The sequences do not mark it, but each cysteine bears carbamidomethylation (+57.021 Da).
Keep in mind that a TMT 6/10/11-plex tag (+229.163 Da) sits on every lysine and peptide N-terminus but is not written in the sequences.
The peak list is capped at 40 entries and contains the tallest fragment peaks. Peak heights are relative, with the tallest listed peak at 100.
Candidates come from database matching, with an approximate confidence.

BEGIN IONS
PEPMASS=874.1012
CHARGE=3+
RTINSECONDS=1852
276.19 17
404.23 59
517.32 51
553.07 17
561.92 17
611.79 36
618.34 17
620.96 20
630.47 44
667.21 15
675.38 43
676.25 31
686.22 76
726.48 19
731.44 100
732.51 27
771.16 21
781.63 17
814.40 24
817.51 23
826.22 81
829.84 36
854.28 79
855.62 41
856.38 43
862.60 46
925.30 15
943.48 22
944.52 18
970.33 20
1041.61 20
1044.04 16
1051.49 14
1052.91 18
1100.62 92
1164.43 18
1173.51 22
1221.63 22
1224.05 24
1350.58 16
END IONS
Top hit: STVLTPM(+15.99)FVETQAS(+79.97)QGTLQTR
Estimated probability: 98%
Modifications: oxidation on M7 and phosphorylation on S14
Molecular formula: C106[13C]4H184N28[15N]O40PS
Calculated mass: 2619.2818 Da
Precursor mass error: -0.0 ppm
Backbone bonds with an ion: 13 of 20
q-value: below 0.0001
Protein: DNA-dependent protein kinase catalytic subunit (PRKDC, P78527)
Protein's organism: Homo sapiens
Neutral mass: 2619.282 Da
Fragment matches:
276.19: y2
404.23: y3
517.32: y4 or b3
561.92: b8^2+
618.34: y5
630.47: b4
675.38: y6
726.48: b11^2+
731.44: b5
732.51: b5 M+1
781.63: b12-H2O^2+
814.40: y14-H2O^2+
826.22: b13^2+
943.48: y9-H3PO4
970.33: y8
1041.61: y9
1173.51: b19^2+
1221.63: b9
1224.05: b20^2+
1350.58: b10

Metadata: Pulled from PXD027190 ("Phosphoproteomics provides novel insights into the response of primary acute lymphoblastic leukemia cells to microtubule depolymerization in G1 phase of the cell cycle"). Derived from Homo sapiens. The sample: strain: ALL-5 primary acute lymphoblastic leukemia cells; material: cells (G1 phase, elutriated); health: acute lymphoblastic leukemia; medium: Iscove's Modified Dulbecco's Medium with supplements; extract: phosphopeptide enriched (TiO2 and Fe-NTA). The digesting enzyme was trypsin. MS used: Orbitrap Fusion Lumos. Fragment masses are of low resolution, good to about 0.5 m/z.